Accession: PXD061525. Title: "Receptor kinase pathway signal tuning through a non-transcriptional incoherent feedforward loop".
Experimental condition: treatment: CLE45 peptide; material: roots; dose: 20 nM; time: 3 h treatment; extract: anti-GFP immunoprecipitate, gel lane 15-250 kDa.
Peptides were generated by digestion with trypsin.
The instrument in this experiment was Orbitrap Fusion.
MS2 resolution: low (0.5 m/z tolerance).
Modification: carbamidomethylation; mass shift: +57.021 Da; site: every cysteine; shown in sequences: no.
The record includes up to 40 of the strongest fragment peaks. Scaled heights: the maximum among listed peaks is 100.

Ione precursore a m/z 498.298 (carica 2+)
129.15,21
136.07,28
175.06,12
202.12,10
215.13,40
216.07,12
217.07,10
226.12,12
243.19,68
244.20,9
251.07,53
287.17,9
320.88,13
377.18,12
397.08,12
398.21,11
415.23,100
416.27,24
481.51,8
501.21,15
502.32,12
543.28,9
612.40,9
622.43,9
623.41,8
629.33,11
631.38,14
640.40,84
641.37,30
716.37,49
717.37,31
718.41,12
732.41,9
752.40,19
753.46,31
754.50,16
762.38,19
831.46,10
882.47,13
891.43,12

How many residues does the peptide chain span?
9 residues in total.

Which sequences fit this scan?
LEIPKPGNK [99%]

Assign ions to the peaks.
415.23 [y4]; 543.28 [y5]; 640.40 [y6]; 320.88 [y6(2+)]; 753.46 [y7]; 377.18 [y7(2+)]; 882.47 [y8]; 129.15 [y1-18]; 831.46 [b8-18]; 215.13 [a2]; 243.19 [b2 or y2-18]; 416.27 [y4 isotope]; 641.37 [y6 isotope]; 754.50 [y7 isotope]

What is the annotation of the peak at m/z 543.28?
It is y5 at m/z 543.28: the last 5 residues (KPGNK), charge 1+.